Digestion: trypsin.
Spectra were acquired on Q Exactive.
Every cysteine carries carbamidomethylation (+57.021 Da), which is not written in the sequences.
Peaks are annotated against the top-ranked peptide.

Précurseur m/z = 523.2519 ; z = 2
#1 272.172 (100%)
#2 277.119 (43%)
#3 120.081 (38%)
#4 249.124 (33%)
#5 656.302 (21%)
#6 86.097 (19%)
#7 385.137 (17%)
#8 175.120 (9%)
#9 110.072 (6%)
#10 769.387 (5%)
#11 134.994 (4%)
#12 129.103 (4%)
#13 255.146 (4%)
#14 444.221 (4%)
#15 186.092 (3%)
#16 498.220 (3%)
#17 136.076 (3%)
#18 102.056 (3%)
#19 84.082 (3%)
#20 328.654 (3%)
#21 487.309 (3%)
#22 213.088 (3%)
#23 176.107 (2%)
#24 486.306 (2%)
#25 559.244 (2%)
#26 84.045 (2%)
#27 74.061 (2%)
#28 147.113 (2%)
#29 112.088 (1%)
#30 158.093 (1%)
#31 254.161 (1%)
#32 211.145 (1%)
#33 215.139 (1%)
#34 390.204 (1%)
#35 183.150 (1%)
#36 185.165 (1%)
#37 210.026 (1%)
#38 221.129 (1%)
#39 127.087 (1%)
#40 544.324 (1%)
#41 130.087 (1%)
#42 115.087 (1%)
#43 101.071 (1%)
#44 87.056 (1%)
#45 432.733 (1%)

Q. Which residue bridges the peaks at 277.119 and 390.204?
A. They sit 113.085 apart, and that matches leucine or isoleucine (L/I) (residue mass 113.084).

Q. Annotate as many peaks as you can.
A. 175.120 y1 +R, 272.172 y2 +P, 444.221 y4 +GD, 559.244 y5 +N[Deamidated], 656.302 y6 +P, 328.654 y6^2, 769.387 y7 +L, 277.119 b2 +FE, 390.204 b3 +L, 158.093 y1-NH3, 254.161 y2-H2O, 255.146 y2-NH3, 249.124 a2, 183.150 int(LP-CO), 211.145 int(LP), 213.088 int(PN[Deamidated]), 385.137 int(PN[Deamidated]GD), 84.045 imm E-H2O, 86.097 imm L/I, 102.056 imm E, 112.088 imm R-NH3, 120.081 imm F

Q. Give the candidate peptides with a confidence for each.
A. FELPN[Deamidated]GDPR
Posterior probability: 99%
Close rivals: -

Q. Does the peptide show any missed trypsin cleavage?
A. None were missed.